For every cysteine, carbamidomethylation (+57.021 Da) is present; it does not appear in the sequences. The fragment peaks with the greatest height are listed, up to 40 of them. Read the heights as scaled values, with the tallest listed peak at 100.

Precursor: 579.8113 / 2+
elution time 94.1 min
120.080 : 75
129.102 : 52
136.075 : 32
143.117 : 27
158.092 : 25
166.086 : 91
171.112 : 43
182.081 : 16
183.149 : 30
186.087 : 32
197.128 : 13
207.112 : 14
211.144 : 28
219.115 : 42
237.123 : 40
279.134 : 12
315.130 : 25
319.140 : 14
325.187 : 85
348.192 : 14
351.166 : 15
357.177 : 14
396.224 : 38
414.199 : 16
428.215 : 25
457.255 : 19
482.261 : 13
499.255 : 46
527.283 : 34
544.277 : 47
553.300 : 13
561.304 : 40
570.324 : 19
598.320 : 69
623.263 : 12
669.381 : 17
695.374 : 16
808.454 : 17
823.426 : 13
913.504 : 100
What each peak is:
ion	m/z
y1	166.086
y2	237.123
y3	351.166
y5	561.304
b2	171.112
b5	414.199
b6	527.283
b7	598.320
b8	695.374
b9	808.454
y5-NH3	544.277
a2	143.117
a7	570.324
int NA-CO	158.092
int PI-CO	183.149
int NA	186.087
int PI	211.144
int AAGD	315.130
int PIN	325.187
int AGDL	357.177
int APIN	396.224
F immonium	120.080
Ranking:
* VAAGDLAPINAF (near certain)
Molecular formula: C53H83N13O16
Calculated mass: 1157.6081 Da
Precursor mass error: -0.0 ppm
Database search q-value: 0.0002
Protein match: Ubiquitin-like modifier-activating enzyme 1 (UBA1, P22314)
Protein positions: 389-400
Protein's organism: Homo sapiens
Order not fixed by the main ion series: V1-A2, A3-D5

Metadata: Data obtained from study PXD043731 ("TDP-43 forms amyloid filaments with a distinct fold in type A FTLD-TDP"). Organism(s): Homo sapiens. The digest was prepared with chymotrypsin. Fragmentation by HCD; spectra measured on Orbitrap Eclipse.